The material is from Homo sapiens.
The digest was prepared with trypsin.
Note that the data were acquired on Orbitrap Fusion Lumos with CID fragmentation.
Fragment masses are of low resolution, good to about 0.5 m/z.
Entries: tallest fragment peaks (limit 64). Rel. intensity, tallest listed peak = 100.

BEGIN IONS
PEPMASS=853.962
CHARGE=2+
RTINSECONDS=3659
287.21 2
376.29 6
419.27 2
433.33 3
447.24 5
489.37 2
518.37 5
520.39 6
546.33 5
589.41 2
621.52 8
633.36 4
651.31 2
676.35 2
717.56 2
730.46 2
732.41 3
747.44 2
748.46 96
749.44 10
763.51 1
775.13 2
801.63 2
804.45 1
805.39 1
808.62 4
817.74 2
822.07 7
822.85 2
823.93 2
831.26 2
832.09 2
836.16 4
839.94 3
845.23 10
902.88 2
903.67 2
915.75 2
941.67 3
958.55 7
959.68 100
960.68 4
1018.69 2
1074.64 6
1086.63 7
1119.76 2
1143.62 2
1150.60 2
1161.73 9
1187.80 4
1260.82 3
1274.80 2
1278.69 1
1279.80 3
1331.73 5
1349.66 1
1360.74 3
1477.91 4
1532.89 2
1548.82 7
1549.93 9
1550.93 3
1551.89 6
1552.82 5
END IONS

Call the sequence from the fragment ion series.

With a charge of 2+, the precursor at m/z 853.962 amounts to 1705.909 Da as a neutral molecule.

y series, C-terminal end first, starting from the mass of water plus a proton (19.018):
y1 376.29: +357.27 = K(+229.16)
y2 433.33: +57.04 = G
y3 520.39: +87.06 = S
y4 621.52: +101.13 = T
y5 749.44: +127.92 = Q
y7 959.68: +210.24 = a gap that could be L/I + P
y8 1074.64: +114.96 = D
y9 1161.73: +87.09 = S
y10 1260.82: +99.09 = V
Whole peptide (MH+) minus the last y ion: 446.10 = a gap that could be C(+57.02) + G, after taking off the terminal +229.16

b ions read from the N-terminal end; the starting point is a proton (1.007):
b1 287.21: +286.20 = G with the terminal +229.16
b2 447.24: +160.03 = C(+57.02)
b3 546.33: +99.09 = V
b4 633.36: +87.03 = S
b5 748.46: +115.10 = D
b7 958.55: +210.09 = a gap that could be L/I + P
b8 1086.63: +128.08 = Q
b(n) 1331.73: +245.10 = a gap that could be M + N
Last b ion to whole peptide (MH+, less water): 357.18 = K(+229.16)

From these steps alone: (tmt)-GC(cam)VSD<210.09>QTSGK(tmt).

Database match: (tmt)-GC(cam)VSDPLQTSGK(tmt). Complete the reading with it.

210.09: PL, 210.137 by calculation
Total: 1705.907 Da calculated, 1705.909 Da from the precursor.

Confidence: 99%
Peak labels: y1 = 376.29; y2 = 433.33; y3 = 520.39; y4 = 621.52; y5 = 749.44; y7 = 959.68; y8 = 1074.64; y9 = 1161.73; y10 = 1260.82; b1 = 287.21; b2 = 447.24; b3 = 546.33; b4 = 633.36; b5 = 748.46; b7 = 958.55; b8 = 1086.63; b11 = 1331.73; y5-NH3 = 732.41; y7-H2O = 941.67; y9-H2O = 1143.62; b5-H2O = 730.46; a2 = 419.27; a3 = 518.37; parent-H2O++ = 845.23; y7 iso1 = 960.68